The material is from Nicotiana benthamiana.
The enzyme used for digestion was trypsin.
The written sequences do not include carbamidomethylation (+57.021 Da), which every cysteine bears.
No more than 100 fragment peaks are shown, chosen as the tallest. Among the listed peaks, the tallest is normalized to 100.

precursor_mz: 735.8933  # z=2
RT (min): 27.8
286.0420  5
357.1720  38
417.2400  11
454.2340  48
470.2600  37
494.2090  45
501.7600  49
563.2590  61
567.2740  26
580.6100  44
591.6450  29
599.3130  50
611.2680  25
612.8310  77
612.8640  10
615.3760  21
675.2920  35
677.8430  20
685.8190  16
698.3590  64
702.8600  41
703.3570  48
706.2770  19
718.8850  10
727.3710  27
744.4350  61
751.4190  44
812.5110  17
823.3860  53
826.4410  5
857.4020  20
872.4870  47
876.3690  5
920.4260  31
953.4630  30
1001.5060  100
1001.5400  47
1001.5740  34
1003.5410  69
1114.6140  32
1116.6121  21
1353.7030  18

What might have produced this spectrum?
VEQLEQEVVELR
How sure: 0.99

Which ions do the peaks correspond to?
b3 = 357.1720 | y3 = 417.2400 | b4 = 470.2600 | b5 = 599.3130 | y10-H2O²⁺ = 612.8310 | y5 = 615.3760 | y11-NH3²⁺ = 677.8430 | b6 = 727.3710 | y6 = 744.4350 | y7 = 872.4870 | y8 = 1001.5400 | y9 = 1114.6140 | y11-H2O = 1353.7030

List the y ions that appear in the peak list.
y3, y5, y6, y7, y8 and y9.

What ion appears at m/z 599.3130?
The signal at m/z 599.3130 corresponds to b5, namely the first 5 residues (VEQLE), charge 1+.